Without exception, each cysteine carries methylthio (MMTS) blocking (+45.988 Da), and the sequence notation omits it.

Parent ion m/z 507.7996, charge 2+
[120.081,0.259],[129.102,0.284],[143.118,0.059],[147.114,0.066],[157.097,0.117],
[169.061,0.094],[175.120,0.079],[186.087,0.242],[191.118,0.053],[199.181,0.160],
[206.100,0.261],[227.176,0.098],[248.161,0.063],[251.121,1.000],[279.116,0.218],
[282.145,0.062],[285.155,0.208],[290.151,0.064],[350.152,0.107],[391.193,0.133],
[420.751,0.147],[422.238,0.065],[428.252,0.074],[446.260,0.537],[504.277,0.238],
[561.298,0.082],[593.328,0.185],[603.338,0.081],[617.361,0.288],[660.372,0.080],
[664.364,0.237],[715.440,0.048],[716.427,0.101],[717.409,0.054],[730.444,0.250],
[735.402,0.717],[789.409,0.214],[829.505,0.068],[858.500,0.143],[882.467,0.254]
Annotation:
617.361	y5
129.102	a2
730.444	y6
504.277	y4
285.155	b3
420.751	y7-H2O^2+
858.500	y7
391.193	y3
157.097	b2
175.120	y1
ID: GVQLLLSER
How sure: 99%
PTMs: none
Calculated mass: 1013.5869 Da
Error: -2.3 ppm
Intensity explained: 25%
Cleavages seen: 6 of 8
Precursor neutral mass: 1013.585 Da
Order not fixed by the main ion series: G1-V2, S7-E8
Likely co-fragmented peptide: MFAAFPTTK/2 at m/z 507.26, with y1 147.114, y2 248.161, b2 279.116, b3 350.152, y4 446.260, y5 593.328, y6 664.364, y7 735.402, y8 882.467

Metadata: Species sampled: Rattus norvegicus. The sample: strain: BXH6 recombinant inbred; material: liver; genotype: wild type. Proteolysis: trypsin. Run on Orbitrap Exploris 480, fragmented with HCD.